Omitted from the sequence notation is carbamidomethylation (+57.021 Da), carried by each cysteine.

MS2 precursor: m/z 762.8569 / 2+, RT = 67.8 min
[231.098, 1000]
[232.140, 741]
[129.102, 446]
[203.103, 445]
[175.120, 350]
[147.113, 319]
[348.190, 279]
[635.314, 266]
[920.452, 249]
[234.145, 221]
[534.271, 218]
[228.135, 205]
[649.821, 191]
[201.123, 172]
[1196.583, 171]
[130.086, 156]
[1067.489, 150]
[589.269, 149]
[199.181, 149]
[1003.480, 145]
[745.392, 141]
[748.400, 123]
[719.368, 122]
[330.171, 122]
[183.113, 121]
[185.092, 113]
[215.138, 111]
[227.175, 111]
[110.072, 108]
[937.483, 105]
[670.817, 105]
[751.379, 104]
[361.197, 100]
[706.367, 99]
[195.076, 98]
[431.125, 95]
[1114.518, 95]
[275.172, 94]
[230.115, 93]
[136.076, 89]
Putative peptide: TEVQM(+15.99)GDITWNSK (99%)
Mass error: +4.4 ppm
Explained intensity: 55%
Cleavages seen: 10 of 12
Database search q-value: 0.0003
Protein match: Large ribosomal subunit protein uL23m (mrpl-23, Q9GYS9)
Species: Caenorhabditis elegans
Measured neutral mass: 1523.699 Da
Order not shown by the fragments: T1-E2, G6-D7
Matched peaks:
[231.098, 1000] [b2]
[232.140, 741] [unknown]
[129.102, 446] [y1-H2O]
[203.103, 445] [a2]
[175.120, 350] [unknown]
[147.113, 319] [y1]
[348.190, 279] [y3]
[635.314, 266] [y5]
[920.452, 249] [y8]
[234.145, 221] [y2]
[534.271, 218] [y4]
[228.135, 205] [internal VQ]
[649.821, 191] [unknown]
[201.123, 172] [unknown]
[1196.583, 171] [unknown]
[130.086, 156] [y1-NH3]
[1067.489, 150] [y9]
[589.269, 149] [y10-H2O 2+]
[199.181, 149] [unknown]
[1003.480, 145] [unknown]
[745.392, 141] [unknown]
[748.400, 123] [y6]
[719.368, 122] [unknown]
[330.171, 122] [b3]
[183.113, 121] [unknown]
[185.092, 113] [unknown]
[215.138, 111] [internal IT]
[227.175, 111] [unknown]
[110.072, 108] [unknown]
[937.483, 105] [unknown]
[670.817, 105] [unknown]
[751.379, 104] [unknown]
[361.197, 100] [unknown]
[706.367, 99] [unknown]
[195.076, 98] [unknown]
[431.125, 95] [unknown]
[1114.518, 95] [unknown]
[275.172, 94] [unknown]
[230.115, 93] [unknown]
[136.076, 89] [unknown]

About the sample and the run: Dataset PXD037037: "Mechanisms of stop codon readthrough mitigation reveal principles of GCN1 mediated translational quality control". The study covers Caenorhabditis elegans and Homo sapiens. Digestion enzyme: trypsin. Measured on Q Exactive HF (HCD).